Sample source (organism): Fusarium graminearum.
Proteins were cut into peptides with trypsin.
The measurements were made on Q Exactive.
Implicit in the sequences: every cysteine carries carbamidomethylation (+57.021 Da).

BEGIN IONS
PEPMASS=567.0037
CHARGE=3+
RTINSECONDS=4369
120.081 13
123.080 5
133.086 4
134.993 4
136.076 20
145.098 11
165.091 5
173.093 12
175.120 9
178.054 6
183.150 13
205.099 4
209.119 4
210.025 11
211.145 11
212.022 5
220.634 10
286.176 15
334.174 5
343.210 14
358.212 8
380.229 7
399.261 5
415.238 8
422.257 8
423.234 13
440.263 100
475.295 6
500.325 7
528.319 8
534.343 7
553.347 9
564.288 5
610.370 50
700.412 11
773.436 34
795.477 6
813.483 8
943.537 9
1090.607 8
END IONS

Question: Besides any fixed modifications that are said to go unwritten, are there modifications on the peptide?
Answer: Modifications to report: none.

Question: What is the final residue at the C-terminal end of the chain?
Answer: The residue is arginine (R).

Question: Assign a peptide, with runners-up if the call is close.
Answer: TAILPLFGLYGIPPAR
How sure: 0.99

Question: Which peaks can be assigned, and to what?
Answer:
440.263	y4
610.370	y6
773.436	y7
136.076	imm Y
286.176	b3
343.210	y3
423.234	y4-NH3
120.081	imm F
183.150	internal LP-CO
173.093	b2
145.098	a2
211.145	internal LP
220.634	y4 2+
943.537	y9
553.347	y5
175.120	y1
358.212	internal PLF
1090.607	y10
415.238	internal PLFG
528.319	internal PLFGL
813.483	b8
795.477	b8-H2O
399.261	b4
334.174	internal GLY
205.099	internal FG

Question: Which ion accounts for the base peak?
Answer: m/z 440.263 is assigned as y4, that is, the last 4 residues (PPAR), charge 1+.

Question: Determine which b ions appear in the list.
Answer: b2, b3, b4 and b8.

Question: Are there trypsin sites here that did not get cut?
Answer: The peptide contains none.

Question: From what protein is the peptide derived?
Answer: 18S rRNA biogenesis protein RCL1 (FUG_LOCUS257776, A0A2H3GC74, Gibberella zeae), residues 153 to 168.